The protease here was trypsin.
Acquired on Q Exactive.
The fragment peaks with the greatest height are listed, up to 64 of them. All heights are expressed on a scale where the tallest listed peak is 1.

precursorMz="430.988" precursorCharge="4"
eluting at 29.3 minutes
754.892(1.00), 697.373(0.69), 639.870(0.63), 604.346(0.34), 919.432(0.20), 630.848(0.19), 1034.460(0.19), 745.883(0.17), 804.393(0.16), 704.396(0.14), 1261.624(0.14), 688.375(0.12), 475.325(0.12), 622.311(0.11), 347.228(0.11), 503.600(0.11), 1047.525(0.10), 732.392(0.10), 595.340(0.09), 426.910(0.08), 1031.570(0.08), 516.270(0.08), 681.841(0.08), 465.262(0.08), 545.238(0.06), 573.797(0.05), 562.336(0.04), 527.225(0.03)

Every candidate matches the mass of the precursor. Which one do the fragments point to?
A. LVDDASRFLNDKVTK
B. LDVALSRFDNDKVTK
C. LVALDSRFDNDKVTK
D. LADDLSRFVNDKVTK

Result: A, LVDDASRFLNDKVTK. Matched b and y ions per candidate: 10 for A, 5 for B, 5 for C and 3 for D.

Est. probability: 99%
Assignments: 347.228 is y3 | 426.910 is y11^3 | 465.262 is y12^3 | 475.325 is y4 | 503.600 is y13^3 | 595.340 is y10-18^2 | 604.346 is y10^2 | 630.848 is y11-18^2 | 639.870 is y11^2 | 688.375 is y12-18^2 | 697.373 is y12^2 | 704.396 is y6 | 745.883 is y13-18^2 | 754.892 is y13^2